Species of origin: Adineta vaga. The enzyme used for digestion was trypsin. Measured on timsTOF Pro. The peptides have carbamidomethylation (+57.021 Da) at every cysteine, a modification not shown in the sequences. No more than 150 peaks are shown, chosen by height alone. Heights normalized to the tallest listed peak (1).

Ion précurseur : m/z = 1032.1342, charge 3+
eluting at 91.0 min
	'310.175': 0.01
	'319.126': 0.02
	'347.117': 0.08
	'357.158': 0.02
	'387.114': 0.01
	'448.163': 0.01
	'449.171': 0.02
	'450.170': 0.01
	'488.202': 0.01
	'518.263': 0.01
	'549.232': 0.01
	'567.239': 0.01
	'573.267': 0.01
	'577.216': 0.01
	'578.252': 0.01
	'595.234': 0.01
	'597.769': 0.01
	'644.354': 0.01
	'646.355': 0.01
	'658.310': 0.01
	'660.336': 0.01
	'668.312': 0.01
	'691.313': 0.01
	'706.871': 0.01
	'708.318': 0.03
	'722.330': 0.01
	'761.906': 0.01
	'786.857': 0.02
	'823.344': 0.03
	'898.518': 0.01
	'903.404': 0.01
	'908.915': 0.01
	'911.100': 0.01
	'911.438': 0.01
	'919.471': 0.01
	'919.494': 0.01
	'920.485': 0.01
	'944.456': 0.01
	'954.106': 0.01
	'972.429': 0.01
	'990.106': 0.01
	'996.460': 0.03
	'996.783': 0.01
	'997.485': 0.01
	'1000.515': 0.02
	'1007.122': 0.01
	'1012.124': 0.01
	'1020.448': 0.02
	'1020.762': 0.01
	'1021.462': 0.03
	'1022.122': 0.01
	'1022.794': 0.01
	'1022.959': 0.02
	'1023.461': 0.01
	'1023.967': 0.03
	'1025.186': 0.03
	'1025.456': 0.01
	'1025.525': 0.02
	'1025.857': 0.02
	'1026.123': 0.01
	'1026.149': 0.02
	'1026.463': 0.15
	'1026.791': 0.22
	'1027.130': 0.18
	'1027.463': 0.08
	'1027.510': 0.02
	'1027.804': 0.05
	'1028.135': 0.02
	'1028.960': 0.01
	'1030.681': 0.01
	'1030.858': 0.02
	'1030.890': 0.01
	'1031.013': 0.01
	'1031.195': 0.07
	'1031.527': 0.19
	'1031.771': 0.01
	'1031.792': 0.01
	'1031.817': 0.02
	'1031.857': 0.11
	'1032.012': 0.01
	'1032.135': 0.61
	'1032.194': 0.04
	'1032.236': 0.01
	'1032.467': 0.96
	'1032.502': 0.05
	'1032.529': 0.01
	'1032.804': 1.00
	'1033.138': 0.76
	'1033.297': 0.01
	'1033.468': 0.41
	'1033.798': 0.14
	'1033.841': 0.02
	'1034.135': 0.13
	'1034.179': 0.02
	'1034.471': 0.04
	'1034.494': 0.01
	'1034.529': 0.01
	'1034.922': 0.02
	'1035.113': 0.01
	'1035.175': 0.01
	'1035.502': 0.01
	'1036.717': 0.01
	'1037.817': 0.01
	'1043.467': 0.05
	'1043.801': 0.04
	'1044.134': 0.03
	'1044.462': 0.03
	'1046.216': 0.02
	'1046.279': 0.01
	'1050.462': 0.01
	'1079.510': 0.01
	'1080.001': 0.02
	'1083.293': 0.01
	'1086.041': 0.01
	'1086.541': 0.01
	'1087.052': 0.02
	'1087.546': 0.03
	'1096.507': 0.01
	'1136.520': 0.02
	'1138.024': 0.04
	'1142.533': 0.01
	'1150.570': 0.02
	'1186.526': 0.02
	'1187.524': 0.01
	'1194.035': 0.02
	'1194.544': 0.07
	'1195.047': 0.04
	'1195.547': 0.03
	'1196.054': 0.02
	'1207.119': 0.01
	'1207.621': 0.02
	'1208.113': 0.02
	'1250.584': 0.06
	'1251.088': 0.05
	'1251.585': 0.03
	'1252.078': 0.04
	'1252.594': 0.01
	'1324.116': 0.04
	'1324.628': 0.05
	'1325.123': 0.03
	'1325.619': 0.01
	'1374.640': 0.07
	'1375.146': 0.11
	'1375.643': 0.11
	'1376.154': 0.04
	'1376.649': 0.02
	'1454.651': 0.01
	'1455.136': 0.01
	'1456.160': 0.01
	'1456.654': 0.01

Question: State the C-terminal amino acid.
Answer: The residue is lysine (K).

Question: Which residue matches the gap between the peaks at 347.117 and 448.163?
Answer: For a gap of 101.046, the match is threonine (T), with residue mass 101.048.

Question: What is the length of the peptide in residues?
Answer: 25 residues.

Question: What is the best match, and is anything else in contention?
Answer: WCTFLDNITEELEEKPADTVYDDYK
Certainty: high

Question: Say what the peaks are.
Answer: 1032.804 -> p^3+ iso2 | 1032.467 -> p^3+ iso1 | 1033.138 -> p^3+ iso3 | 1032.135 -> p^3+ | 1026.791 -> p-NH3^3+ iso1 | 1027.130 -> p-NH3^3+ iso2 | 1026.463 -> p-NH3^3+ | 1375.643 -> y23^2+ iso2 | 1375.146 -> y23^2+ iso1 | 1027.463 -> p-NH3^3+ iso3 | 347.117 -> b2 | 1374.640 -> y23^2+ | 1194.544 -> y20^2+ iso1 | 1250.584 -> y21^2+ | 1251.088 -> y21^2+ iso1 | 1324.628 -> y22^2+ iso1 | 1195.047 -> y20^2+ iso2 | 1376.154 -> y23^2+ iso3 | 1324.116 -> y22^2+ | 1252.078 -> y21^2+ iso3 | 1138.024 -> b19-H2O^2+ | 1195.547 -> y20^2+ iso3 | 1251.585 -> y21^2+ iso2 | 823.344 -> b6 | 1023.967 -> y17^2+ iso2 | 1325.123 -> y22^2+ iso2 | 708.318 -> b5 | 1194.035 -> y20^2+ | 1186.526 -> y10 | 786.857 -> y13^2+ | 1022.959 -> y17^2+ | 319.126 -> a2 | 1136.520 -> y19^2+ | 1187.524 -> y10 iso1 | 595.234 -> b4 | 1325.619 -> y22^2+ iso3 | 310.175 -> y2 | 1023.461 -> y17^2+ iso1 | 1026.123 -> p-H2O^3+ | 722.330 -> y12^2+ | 903.404 -> y7 | 1050.462 -> b8 | 1454.651 -> y24^2+ | 448.163 -> b3 | 972.429 -> y16^2+ | 1079.510 -> y18^2+ | 567.239 -> a4 | 1096.507 -> b18^2+ | 577.216 -> b4-H2O

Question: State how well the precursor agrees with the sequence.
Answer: The calculated m/z is 1032.1340, so the error is +0.2 ppm.